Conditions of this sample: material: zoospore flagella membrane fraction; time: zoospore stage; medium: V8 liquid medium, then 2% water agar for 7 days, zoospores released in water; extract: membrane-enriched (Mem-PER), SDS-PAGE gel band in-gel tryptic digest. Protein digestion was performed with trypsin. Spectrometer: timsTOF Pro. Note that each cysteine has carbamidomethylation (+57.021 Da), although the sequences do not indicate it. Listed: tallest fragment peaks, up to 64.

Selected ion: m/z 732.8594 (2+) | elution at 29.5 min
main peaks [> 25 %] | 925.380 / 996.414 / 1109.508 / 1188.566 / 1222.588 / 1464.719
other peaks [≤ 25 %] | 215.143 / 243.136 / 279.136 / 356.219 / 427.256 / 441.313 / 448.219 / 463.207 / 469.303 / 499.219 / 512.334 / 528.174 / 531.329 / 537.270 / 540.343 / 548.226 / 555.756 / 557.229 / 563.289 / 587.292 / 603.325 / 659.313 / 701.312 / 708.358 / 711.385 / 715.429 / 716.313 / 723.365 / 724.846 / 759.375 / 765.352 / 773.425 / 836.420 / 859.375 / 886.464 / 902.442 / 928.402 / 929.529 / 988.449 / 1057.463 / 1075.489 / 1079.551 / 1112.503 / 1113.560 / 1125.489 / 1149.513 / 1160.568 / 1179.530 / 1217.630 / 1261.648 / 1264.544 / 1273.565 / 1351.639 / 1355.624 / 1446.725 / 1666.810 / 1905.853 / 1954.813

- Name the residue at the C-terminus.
  Lysine (K)

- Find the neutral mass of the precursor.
  Applying (m/z − 1.00728) × 2 yields 1463.704 Da.

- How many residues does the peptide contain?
  The peptide is 13 residues long.

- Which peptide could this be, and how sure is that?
  IELLACSDVEGMK 99%

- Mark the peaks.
  996.414 y9+; 1464.719 p+; 925.380 y8+; 1222.588 y11+; 1109.508 y10+; 765.352 y7+; 469.303 b4+; 356.219 b3+; 1351.639 y12+; 427.256 internal ELLA; 540.343 b5+; 441.313 a4+; 563.289 y5+; 215.143 a2+; 243.136 b2+; 902.442 b8+

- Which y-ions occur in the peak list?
  y5, y7, y8, y9, y10, y11 and y12.

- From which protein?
  GOST seven transmembrane domain-containing protein (L914_08365, W2NDX4), residues 96 to 108 (shared; other genes: 2).